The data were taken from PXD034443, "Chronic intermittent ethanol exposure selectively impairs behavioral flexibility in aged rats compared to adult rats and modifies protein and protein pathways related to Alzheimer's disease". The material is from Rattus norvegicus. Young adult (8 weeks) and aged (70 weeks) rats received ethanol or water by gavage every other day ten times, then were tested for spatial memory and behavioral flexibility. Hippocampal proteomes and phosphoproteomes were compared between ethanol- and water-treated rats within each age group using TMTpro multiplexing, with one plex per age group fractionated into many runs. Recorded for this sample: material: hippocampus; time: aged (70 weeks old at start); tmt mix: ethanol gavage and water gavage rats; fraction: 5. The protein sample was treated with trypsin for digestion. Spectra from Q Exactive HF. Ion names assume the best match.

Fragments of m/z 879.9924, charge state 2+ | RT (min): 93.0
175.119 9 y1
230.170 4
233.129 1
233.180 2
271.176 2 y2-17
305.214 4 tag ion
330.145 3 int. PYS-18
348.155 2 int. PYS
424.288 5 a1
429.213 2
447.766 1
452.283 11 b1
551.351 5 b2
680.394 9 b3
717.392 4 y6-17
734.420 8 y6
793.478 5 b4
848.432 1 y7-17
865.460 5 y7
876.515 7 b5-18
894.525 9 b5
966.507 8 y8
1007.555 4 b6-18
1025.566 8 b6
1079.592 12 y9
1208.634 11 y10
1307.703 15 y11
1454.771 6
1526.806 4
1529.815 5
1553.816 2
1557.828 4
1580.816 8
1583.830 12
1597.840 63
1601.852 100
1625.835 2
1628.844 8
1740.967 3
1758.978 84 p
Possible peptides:
1. [TMTpro]-FVELTMPYSVIR (very high, 99%)
Modified residues: a TMTpro tag on the N-terminus | Formula: C76[13C]7H132N16[15N]2O21S | Calculated monoisotopic mass: 1757.9711 Da | Cleavages seen: 7 of 11 | Cleavage: one end was not made by the enzyme | Stretches of unproven order: P7-I11